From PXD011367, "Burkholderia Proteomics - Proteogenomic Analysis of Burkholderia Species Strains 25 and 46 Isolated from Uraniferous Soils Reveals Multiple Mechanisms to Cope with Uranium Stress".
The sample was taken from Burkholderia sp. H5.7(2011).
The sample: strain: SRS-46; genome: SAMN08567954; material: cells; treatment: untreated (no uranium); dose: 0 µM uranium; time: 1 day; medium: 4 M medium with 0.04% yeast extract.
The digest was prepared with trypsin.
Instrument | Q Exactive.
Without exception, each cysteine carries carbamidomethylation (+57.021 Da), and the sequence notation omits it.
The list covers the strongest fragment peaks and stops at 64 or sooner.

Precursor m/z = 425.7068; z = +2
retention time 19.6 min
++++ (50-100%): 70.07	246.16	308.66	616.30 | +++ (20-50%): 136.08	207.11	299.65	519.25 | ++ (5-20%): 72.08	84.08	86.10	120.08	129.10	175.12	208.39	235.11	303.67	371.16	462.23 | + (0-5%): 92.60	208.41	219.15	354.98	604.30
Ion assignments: 175.12 (y1), 246.16 (y2), 462.23 (y4), 519.25 (y5), 616.30 (y6), 308.66 (y6^2+), 235.11 (b2), 299.65 (y6-H2O^2+), 207.11 (a2), 371.16 (int PGTD), 70.07 (immonium P), 136.08 (immonium Y)
Candidates, best first:
  YAPGTDAR | 99%
Mods: none; Formula: C36H55N11O13; Theoretical neutral mass: 849.3981 Da; Share of listed intensity explained: 84%; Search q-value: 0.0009; Order not fixed by the main ion series: Y1-A2, T5-D6